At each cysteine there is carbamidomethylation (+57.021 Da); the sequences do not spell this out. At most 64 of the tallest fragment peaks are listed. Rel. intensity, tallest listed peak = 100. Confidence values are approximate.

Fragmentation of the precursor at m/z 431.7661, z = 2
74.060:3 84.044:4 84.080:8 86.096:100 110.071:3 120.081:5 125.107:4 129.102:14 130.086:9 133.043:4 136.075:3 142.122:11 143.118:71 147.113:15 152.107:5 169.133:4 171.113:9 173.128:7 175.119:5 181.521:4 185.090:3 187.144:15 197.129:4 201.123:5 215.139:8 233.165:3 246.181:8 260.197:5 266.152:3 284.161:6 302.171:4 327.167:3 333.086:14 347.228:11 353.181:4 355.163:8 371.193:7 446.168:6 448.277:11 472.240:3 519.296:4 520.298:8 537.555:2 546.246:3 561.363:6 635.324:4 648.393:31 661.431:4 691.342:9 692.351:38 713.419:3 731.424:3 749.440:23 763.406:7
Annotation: y1 = 147.11, y2 = 260.20, y3 = 347.23, y4 = 448.28, y5 = 561.36, y6 = 648.39, y7 = 749.44, b2 = 215.14, b3 = 302.17, y1-18 = 129.10, y1-17 = 130.09, y7-18 = 731.42, b2-18 = 197.13, b3-18 = 284.16, a2 = 187.14, int. SL-28 = 173.13, int. SL = 201.12, immonium T = 74.06, immonium K-17 = 84.08, immonium L/I = 86.10
Peptide call: LTSLTSLK 99%
PTMs: none
Calculated mass: 861.5171 Da
Precursor error: +0.6 ppm
Matched intensity: 51%
Cleavages seen: 7 of 7
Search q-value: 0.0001
Taxon: Toxoplasma gondii
Precursor neutral mass: 861.518 Da
Stretches of unproven order: none

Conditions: Origin (species): Toxoplasma gondii ME49. Recorded for this sample: strain: ME49; extract: in-gel tryptic digest. Proteolysis was carried out with trypsin. Note that the instrument was Orbitrap Eclipse.